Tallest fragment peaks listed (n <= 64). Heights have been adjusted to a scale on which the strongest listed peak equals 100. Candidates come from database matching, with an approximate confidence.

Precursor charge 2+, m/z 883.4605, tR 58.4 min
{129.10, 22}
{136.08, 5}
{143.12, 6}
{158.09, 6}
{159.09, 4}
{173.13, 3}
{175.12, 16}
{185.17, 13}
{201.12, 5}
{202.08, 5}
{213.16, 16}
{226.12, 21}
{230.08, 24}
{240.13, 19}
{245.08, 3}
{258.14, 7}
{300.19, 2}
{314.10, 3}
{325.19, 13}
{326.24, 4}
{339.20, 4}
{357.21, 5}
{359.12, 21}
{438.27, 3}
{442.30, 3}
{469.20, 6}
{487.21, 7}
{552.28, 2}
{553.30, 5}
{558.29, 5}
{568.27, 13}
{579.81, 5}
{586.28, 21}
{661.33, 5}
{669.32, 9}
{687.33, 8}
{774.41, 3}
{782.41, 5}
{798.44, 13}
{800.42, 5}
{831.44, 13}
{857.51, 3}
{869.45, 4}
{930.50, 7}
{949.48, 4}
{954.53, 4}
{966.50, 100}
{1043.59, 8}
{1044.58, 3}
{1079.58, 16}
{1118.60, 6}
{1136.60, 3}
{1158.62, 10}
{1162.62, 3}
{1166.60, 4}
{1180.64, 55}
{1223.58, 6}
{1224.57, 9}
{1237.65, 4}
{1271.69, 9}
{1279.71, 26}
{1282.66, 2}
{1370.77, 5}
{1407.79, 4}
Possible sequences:
- [Carbamidomethyl]-GDEKVTIPGFLTFER (favoured)
Ions assigned: y1 = 175.12 | y4 = 552.28 | y7 = 869.45 | y8 = 966.50 | y9 = 1079.58 | y10 = 1180.64 | y11 = 1279.71 | y12 = 1407.79 | b2 = 230.08 | b3 = 359.12 | b4 = 487.21 | b5 = 586.28 | b6 = 687.33 | b7 = 800.42 | y1-NH3 = 158.09 | y8-NH3 = 949.48 | y10-H2O = 1162.62 | b4-H2O = 469.20 | b5-H2O = 568.27 | b6-H2O = 669.32 | b7-H2O = 782.41 | a2 = 202.08 | a5 = 558.29 | int VT-CO = 173.13 | int VT = 201.12 | int EK-H2O = 240.13 | int DE = 245.08 | int EK = 258.14 | int EKV-H2O = 339.20 | int EKV = 357.21 | int KVTI = 442.30

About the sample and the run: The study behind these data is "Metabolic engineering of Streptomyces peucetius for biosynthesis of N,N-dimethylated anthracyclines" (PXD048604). Organism: Streptomyces peucetius subsp. caesius. Enzymatic digestion was performed using trypsin. These are HCD spectra acquired on Q Exactive HF.